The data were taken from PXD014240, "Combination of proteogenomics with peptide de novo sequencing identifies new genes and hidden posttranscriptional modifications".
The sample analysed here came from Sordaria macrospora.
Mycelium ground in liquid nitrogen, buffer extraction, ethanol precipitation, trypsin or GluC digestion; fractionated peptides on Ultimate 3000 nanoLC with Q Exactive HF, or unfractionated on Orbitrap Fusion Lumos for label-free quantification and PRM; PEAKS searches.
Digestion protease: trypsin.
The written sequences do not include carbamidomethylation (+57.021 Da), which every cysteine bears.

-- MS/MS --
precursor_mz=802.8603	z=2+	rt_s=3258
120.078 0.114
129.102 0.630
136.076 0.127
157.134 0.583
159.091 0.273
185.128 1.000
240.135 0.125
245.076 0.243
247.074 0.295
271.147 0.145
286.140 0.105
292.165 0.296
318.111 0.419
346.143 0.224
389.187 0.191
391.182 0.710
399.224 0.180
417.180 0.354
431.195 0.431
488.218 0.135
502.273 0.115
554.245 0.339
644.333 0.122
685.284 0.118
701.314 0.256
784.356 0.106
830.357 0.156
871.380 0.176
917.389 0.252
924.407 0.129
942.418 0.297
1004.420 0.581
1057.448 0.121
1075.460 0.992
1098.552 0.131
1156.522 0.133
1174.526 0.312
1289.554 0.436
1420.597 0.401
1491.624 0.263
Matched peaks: 391.182 y3 +KED; 554.245 y4 +Y; 701.314 y5 +F; 830.357 y6 +E; 917.389 y7 +S; 1004.420 y8 +S; 1075.460 y9 +A; 1174.526 y10 +V; 1289.554 y11 +D; 1420.597 y12 +M; 1491.624 y13 +A; 185.128 b2 +IA; 431.195 b4 +MD; 245.076 y2-18; 1057.448 y9-18; 1156.522 y10-18; 157.134 a2; 247.074 int. MD; 286.140 int. DVA; 292.165 int. YK; 318.111 int. AMD; 346.143 int. MDV; 417.180 int. AMDV; 120.078 Imm-F; 136.076 Imm-Y
Suggested sequence: IAMDVASSEFYKED
ID confidence: 99%
Theoretical neutral mass: 1603.7076 Da | Explained intensity: 76% | Bond coverage: 11 of 13 | Organism: Sordaria macrospora | Observed mass: 1603.706 Da | Termini: one end was not made by the enzyme | Residues the ladder does not order: K12-D14